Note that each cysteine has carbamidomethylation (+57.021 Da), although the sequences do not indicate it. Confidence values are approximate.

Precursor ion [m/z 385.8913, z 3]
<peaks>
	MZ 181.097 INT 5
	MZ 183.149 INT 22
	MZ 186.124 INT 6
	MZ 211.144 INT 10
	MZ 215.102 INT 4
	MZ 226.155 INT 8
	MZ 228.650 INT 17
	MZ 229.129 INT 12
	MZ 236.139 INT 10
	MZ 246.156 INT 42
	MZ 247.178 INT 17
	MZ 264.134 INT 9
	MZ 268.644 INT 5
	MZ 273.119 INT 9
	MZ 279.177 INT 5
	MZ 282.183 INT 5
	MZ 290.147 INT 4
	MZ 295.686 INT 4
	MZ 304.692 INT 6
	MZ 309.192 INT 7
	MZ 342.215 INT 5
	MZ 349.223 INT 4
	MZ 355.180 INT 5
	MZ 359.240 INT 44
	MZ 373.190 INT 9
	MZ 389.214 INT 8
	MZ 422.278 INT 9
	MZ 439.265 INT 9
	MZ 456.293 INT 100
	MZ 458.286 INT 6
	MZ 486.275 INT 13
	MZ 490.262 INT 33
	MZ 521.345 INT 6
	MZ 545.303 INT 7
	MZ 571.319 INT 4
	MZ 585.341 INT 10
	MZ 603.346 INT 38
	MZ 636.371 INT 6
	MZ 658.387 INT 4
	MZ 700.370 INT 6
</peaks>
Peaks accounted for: y(2) (246.156), y(3) (359.240), y(4) (456.293), y(4)²⁺ (228.650), y(5) (571.319), b(3) (373.190), b(4) (486.275), b(5) (585.341), b(6) (700.370), y(2)-NH3 (229.129), y(3)-NH3 (342.215), y(4)-NH3 (439.265), b(2)-CH4SO (181.097), b(3)-CH4SO (309.192), b(3)-H2O (355.180), b(4)-CH4SO (422.278), b(5)-CH4SO (521.345), b(6)-CH4SO (636.371), PL-CO internal (183.149), PL internal (211.144), VD internal (215.102), PK internal (226.155), PLA internal (282.183)
First choice: M(ox)PKIVDPLAR
Probability: 0.99
Mods: oxidation on M1
Molecular formula: C51H90N14O14S
Precursor error: +3.4 ppm
Bonds covered: 6 of 9
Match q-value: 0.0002
Source protein: Inactive rhomboid protein 2 (RHBDF2, Q6PJF5)
Residues: 183-192
Taxon: Homo sapiens
Precursor neutral mass: 1154.652 Da
Order not shown by the fragments: M1-K3, A9-R10

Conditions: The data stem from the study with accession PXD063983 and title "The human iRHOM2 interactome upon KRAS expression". The material is from Homo sapiens. Sample conditions: material: cells (anti-HA immunoprecipitate); genotype: HA-iRhom2 wild type; treatment: KRAS G12V expression; medium: DMEM high glucose with 10% FBS; extract: anti-HA pull-down, on-bead tryptic digest. The proteins underwent trypsin digestion. Instrument: Q Exactive (fragmentation by HCD).